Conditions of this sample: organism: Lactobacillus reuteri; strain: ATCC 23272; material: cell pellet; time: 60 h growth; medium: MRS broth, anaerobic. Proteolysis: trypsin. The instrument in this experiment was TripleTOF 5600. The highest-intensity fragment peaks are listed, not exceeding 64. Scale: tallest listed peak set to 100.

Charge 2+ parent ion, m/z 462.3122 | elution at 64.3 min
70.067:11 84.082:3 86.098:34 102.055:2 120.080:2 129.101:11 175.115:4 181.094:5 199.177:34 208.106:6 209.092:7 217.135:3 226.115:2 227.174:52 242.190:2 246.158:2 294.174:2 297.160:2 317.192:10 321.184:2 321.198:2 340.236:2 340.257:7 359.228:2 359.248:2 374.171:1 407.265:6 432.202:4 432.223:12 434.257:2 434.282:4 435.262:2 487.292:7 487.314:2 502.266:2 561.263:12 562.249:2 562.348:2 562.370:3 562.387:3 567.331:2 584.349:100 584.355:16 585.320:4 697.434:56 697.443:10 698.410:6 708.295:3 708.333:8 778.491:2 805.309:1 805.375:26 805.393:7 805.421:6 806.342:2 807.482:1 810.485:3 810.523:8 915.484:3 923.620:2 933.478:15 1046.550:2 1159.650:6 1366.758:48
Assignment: IILPQALR, 50% / IIIPQALR, 50%
Leucine and isoleucine cannot be told apart here.
Measured neutral mass: 922.610 Da
Peak assignments, taking the likeliest candidate:
y1+: 175.12
y3+: 359.25
y4+: 487.29
y5+: 584.35
y6+: 697.43
y7+: 810.52
b2+: 227.17
b3+: 340.26
y5-NH3+: 567.33
a2+: 199.18
imm P: 70.07
imm L/I: 86.10
Looks chimeric with: QPLIKPFEDAAR (3+), giving b2+ 226.12, y2+ 246.16, y3+ 317.19, y4+ 432.22, y5+ 561.26, y6+ 708.33, y7+ 805.38, y8+ 933.48, y9+ 1046.55, y10+ 1159.65